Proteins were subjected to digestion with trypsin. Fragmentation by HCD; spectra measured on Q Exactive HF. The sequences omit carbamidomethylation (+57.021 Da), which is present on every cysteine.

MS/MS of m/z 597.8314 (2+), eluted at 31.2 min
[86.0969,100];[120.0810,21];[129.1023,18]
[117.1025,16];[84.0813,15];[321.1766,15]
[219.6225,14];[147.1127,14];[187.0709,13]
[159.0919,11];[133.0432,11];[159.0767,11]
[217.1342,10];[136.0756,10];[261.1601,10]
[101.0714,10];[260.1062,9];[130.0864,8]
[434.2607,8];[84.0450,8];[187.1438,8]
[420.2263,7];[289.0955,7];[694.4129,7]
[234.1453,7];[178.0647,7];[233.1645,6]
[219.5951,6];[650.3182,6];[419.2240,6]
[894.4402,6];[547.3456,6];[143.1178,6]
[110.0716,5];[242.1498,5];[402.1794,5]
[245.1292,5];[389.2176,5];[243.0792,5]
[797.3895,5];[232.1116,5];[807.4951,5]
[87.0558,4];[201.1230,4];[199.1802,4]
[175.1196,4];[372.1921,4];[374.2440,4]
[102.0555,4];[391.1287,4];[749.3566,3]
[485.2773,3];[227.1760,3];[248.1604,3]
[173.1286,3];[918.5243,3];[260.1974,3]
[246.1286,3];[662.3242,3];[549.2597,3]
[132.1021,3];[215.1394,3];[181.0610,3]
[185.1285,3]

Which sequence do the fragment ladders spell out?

In neutral form, the 2+ precursor at m/z 597.8314 has a mass of 1193.648 Da.

y series, C-terminal residue first, counted from water plus a proton (19.018):
y1 147.1127: +128.0949 = K
y2 234.1453: +87.0326 = S
y3 321.1766: +87.0313 = S
y4 434.2607: +113.0841 = L/I
y5 547.3456: +113.0849 = L/I
y6 694.4129: +147.0673 = F
y7 807.4951: +113.0822 = L/I
Gap from the last y ion to MH+: 387.16 = a gap that this step does not resolve

That gives [387.16 Da]LFLLSSK; these steps do not settle the rest. I and L are not distinguished.

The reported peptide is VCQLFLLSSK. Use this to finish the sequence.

VC(+57.02)Q weighs 387.158, for the gap of 387.16.
The peptide's calculated mass is 1193.648 Da.

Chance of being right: 99%
Fragment annotation: y1 at 147.1127 | y2 at 234.1453 | y3 at 321.1766 | y4 at 434.2607 | y5 at 547.3456 | y6 at 694.4129 | y7 at 807.4951 | b2 at 260.1062 | y1-H2O at 129.1023 | y1-NH3 at 130.0864 | y8-NH3 at 918.5243 | a2 at 232.1116 | int LFL at 374.2440 | int QLF at 389.2176 | int CQL at 402.1794 | immonium Q-NH3 at 84.0450 | immonium K-NH3 at 84.0813 | immonium L/I at 86.0969 | immonium Q at 101.0714 | immonium F at 120.0810 | immonium C(cam) at 133.0432